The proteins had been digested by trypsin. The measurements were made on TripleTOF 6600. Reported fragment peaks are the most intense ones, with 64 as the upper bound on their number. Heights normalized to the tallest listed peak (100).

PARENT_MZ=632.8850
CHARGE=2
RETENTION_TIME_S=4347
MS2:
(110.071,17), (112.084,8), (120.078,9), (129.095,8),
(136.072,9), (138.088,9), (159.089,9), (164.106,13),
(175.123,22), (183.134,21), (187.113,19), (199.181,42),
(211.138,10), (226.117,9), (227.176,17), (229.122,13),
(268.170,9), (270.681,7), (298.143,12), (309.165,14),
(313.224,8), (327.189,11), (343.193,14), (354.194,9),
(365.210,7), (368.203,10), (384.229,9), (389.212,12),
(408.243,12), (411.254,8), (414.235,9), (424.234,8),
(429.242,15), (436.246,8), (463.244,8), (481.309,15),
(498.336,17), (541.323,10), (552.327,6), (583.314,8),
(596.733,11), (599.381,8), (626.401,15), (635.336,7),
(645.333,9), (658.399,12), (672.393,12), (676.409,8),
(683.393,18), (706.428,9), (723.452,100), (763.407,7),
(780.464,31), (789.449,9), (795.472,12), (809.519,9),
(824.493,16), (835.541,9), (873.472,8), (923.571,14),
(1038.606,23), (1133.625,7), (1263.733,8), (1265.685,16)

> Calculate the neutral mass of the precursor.
That works out to 1263.755 Da: (m/z − 1.00728) × 2.

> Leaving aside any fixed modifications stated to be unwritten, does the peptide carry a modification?
Nope.

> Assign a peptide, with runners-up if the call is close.
LLDVTPGAPLLR
ID confidence: 99%

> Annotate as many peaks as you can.
199.181 → a2+
227.176 → b2+
481.309 → y4-NH3+
498.336 → y4+
626.401 → y6+
706.428 → y7-NH3+
723.452 → y7+
824.493 → y8+
923.571 → y9+
1038.606 → y10+